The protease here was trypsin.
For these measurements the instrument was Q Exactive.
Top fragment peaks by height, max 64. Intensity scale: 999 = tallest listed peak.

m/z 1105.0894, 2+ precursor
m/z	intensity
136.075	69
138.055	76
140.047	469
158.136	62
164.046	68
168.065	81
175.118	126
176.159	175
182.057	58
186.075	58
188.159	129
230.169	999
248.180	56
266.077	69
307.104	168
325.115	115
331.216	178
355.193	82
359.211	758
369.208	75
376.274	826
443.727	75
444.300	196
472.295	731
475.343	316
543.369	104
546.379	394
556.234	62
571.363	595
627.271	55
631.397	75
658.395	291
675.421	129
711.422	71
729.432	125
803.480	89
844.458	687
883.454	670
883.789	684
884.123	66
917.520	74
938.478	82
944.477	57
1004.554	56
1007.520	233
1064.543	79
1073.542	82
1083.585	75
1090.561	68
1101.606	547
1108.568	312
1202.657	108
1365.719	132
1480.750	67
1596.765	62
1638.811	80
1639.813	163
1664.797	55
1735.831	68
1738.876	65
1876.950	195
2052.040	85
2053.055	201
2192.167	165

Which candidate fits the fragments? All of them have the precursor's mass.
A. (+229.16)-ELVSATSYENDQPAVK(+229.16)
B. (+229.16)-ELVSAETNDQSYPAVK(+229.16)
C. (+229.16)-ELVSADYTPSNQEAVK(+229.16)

It is C, (+229.16)-ELVSADYTPSNQEAVK(+229.16). Match counts for b and y ions: 11 for A, 10 for B and 20 for C.

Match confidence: 99%
Interpreted peaks:
ion	m/z
y1	376.274
y2	475.343
y3	546.379
y4	675.421
y5	803.480
y6	917.520
y7	1004.554
y8	1101.606
y9	1202.657
y10	1365.719
y11	1480.750
y13	1638.811
b1	359.211
b2	472.295
b3	571.363
b4	658.395
b5	729.432
b6	844.458
b7	1007.520
b8	1108.568
b5-H2O	711.422
b8-H2O	1090.561
a1	331.216
a2	444.300
a3	543.369
int(PSNQE)	556.234
int(PSNQEA)	627.271
imm. Y	136.075
tag ion	230.169